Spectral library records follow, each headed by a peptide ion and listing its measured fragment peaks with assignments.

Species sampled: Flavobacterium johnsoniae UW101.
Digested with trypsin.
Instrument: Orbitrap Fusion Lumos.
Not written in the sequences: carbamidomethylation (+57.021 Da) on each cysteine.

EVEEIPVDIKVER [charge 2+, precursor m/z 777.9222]
136.4747 0.042; 147.1122 0.099; 149.1100 0.046; 151.7915 0.049; 165.4225 0.051
180.0130 0.046; 182.5592 0.047; 183.1126 0.061; 200.1386 0.084; 201.1227 0.150 "a_2"
211.1070 0.083 "b_2-18"; 229.1176 0.095 "b_2"; 241.0818 0.076 "EE-18 internal"; 259.0916 0.227 "EE internal"; 276.3809 0.050
280.3677 0.058; 308.8362 0.055; 340.1492 0.067 "b_3-18"; 358.1607 0.115 "b_3"; 391.4689 0.059
459.2076 0.068 "a_4"; 487.2027 0.169 "b_4"; 642.9773 0.069; 644.4073 0.133 "y_5"; 741.0534 0.078
858.5001 0.067 "y_7"; 898.4620 0.092; 939.2735 0.070; 955.5555 1.000 "y_8"; 1022.6848 0.071
1053.5348 0.070; 1068.6381 0.083 "y_9"; 1197.6920 0.071 "y_10"; 1273.8578 0.075
Confidence: almost certain

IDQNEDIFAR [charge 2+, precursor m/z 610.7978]
120.0800 0.279 "Imm-F"; 129.1015 0.291; 130.0857 0.128; 133.0601 0.106; 136.0750 0.899
147.1122 0.212; 169.0964 0.103; 175.1183 0.367 "y_1"; 183.1125 0.088; 201.1225 0.290 "a_2"
203.0566 0.076; 217.0965 0.085; 226.0824 0.095; 228.1331 0.104; 229.1175 0.259 "b_2"
229.1294 0.101 "y_2-17"; 244.0936 0.091; 246.1559 0.183 "y_2"; 249.1591 1.000; 255.1120 0.130
273.1226 0.135; 277.1537 0.272; 285.1341 0.109; 328.1299 0.088; 379.1886 0.101
393.2235 0.383 "y_3"; 397.7113 0.092; 400.1902 0.114; 487.7370 0.198 "y_8-18(2+)"; 506.3073 0.474 "y_4"
507.9826 0.089; 538.2975 0.179; 562.3192 0.093; 607.2309 0.084; 621.3345 0.416 "y_5"
626.2867 0.160; 632.5078 0.088; 685.3326 0.090; 687.4332 0.103; 706.3846 0.086
709.3534 0.199; 735.3757 0.226; 742.3064 0.107; 750.3766 0.222 "y_6"; 758.4350 0.146
774.4019 0.111; 789.3513 0.146; 799.3770 0.289; 822.4391 0.162; 864.4200 0.664 "y_7"
903.3921 0.183; 906.2584 0.099; 910.4454 0.128; 912.4034 0.110; 915.9588 0.090
921.5183 0.127; 944.4478 0.184; 953.2434 0.089; 975.4491 0.241; 976.4659 0.107
992.4758 0.228 "y_8"; 994.4865 0.147; 1090.4752 0.119 "y_9-17"; 1107.5033 0.414 "y_9"
Confidence: almost certain

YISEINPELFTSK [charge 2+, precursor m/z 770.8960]
136.0750 0.554 "Imm-Y"; 143.2986 0.018; 147.1123 0.022 "y_1"; 176.1859 0.018; 178.2183 0.032
183.5766 0.016; 189.0863 0.039 "TS internal"; 197.3298 0.018; 199.1067 0.023 "PE-28 internal"; 201.1223 0.023 "IS internal"
212.1026 0.049 "NP internal"; 217.0812 0.149 "SE internal"; 227.1022 0.050 "PE internal"; 228.1339 0.041 "IN internal"; 234.1448 0.043 "y_2"
236.1813 0.018; 243.1339 0.026 "EI internal"; 249.1591 1.000 "a_2"; 271.7717 0.018; 277.1540 0.223 "b_2"
285.1432 0.023; 289.2288 0.017; 312.1546 0.055 "ISE-18 internal"; 324.1179 0.020; 330.1653 0.091 "ISE internal"
335.1917 0.071 "y_3"; 340.1858 0.091 "PEL internal"; 341.1437 0.040 "NPE internal"; 346.1760 0.043 "b_3-18"; 364.1864 0.061 "b_3"
402.7196 0.018; 411.2243 0.025 "y_7(2+)"; 416.1806 0.031; 429.5148 0.019; 437.2001 0.024
440.8112 0.020; 444.2083 0.041 "SEIN internal"; 454.2295 0.065 "EINP internal"; 461.8313 0.020; 464.2509 0.021 "y_4-18"
475.2188 0.050 "b_4-18"; 482.2600 0.168 "y_4"; 487.2527 0.026 "PELF internal"; 493.2295 0.060 "b_4"; 570.2903 0.022
577.3317 0.021 "y_5-18"; 588.2975 0.028 "b_5-18"; 595.3441 0.146 "y_5"; 766.3617 0.021; 783.3871 0.033
803.4276 0.049 "y_7-18"; 821.4391 0.477 "y_7"; 823.9469 0.024; 902.4584 0.023; 917.4723 0.040 "y_8-18"
918.4597 0.052 "y_8-17"; 935.4819 0.275 "y_8"; 1048.5643 0.121 "y_9"; 1175.8754 0.026; 1177.6006 0.043 "y_10"
1246.6202 0.033 "y_11-18"; 1247.6310 0.033 "y_11-18 13C"; 1264.6390 0.350 "y_11"; 1406.2023 0.021
Confidence: almost certain

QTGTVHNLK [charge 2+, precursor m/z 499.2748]
99.7607 0.079; 101.0707 0.114 "a_1"; 101.8177 0.065; 102.9371 0.086; 103.4653 0.065
110.0709 0.224 "Imm-H"; 112.0177 0.089; 114.5216 0.083; 119.5643 0.103; 120.8927 0.087
122.2808 0.101; 129.0652 0.092; 129.1020 1.000 "y_1-18"; 130.0862 0.240 "y_1-17"; 131.0820 0.090 "TG-28 internal"
140.0704 0.211; 143.6430 0.091; 145.0935 0.095; 147.1128 0.475 "y_1"; 157.2214 0.101
159.0763 0.138 "TG internal"; 164.6131 0.110; 184.1074 0.150; 185.0922 0.151; 189.6953 0.098
195.0758 0.147; 196.5303 0.119; 199.3281 0.111; 212.1034 0.140 "b_2-18"; 214.8471 0.110
235.4399 0.108; 260.1968 0.323 "y_2"; 282.4633 0.133; 318.7357 0.130; 353.1458 0.284
360.6751 0.277 "b_7-18(2+)"; 371.1562 0.257 "b_4-17"; 374.2396 0.198 "y_3"; 472.7501 0.148; 490.2711 0.352 "parent-18(2+)"
490.7643 0.413 "parent-17(2+)"; 511.2999 0.527 "y_4"; 603.8147 0.125; 610.3654 0.156 "y_5"; 611.3571 0.158
703.4208 0.141; 704.4199 0.259; 721.3260 0.315 "b_7-17"; 768.4368 0.692 "y_7"; 870.0125 0.133
Confidence: almost certain